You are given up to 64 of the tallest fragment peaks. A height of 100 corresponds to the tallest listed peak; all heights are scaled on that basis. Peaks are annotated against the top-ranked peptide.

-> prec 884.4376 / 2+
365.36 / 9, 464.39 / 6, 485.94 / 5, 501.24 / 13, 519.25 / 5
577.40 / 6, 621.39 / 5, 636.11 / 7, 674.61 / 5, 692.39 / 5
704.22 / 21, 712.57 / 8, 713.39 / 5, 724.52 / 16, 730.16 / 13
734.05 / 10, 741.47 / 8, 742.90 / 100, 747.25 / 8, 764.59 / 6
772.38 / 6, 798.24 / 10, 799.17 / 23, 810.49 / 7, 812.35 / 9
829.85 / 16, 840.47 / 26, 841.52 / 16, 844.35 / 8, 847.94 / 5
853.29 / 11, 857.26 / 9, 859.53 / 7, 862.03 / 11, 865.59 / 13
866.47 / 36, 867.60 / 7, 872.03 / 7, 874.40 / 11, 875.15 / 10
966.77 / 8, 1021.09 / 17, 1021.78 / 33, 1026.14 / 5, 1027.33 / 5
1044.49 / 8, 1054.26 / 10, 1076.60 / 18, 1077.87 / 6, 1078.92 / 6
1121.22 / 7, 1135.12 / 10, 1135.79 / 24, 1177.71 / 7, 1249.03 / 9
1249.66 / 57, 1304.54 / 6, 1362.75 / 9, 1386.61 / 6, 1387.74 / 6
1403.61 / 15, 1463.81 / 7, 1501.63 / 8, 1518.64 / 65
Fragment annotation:
365.36	y3
464.39	y4
577.40	y5
724.52	y6
853.29	y7
1021.78	y9
1135.79	y10
1249.66	y11
1362.75	y12
1463.81	y13
812.35	y14++
519.25	b5
747.25	b7
844.35	b8
1044.49	b10
1304.54	b12
1403.61	b13
1518.64	b14
501.24	b5-H2O
730.16	b7-NH3
1027.33	b10-NH3
1386.61	b13-NH3
1501.63	b14-NH3
875.15	parent-H2O++
1387.74	b13-NH3 M+1
ID: SGC(cam)TINNPAEFIVDPK(+6) 0.99
Chemical formula: C70[13C]6H120N20O26S | Calculated mass: 1766.8605 Da | Precursor error: +0.1 ppm | Matched intensity: 42% | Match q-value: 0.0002 | Taxon: Mus musculus | Observed mass: 1766.861 Da

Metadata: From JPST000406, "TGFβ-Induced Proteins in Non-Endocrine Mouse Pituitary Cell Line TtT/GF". This sample is of Mus musculus origin. Recorded for this sample: strain: TtT/GF; material: cultured cells; silac mix: vehicle (light) and TGFβ (heavy); fraction: fraction 4. Proteolysis: trypsin. The experiment used LTQ Orbitrap as its mass spectrometer. The fragment scans are low resolution (about ±0.5 m/z).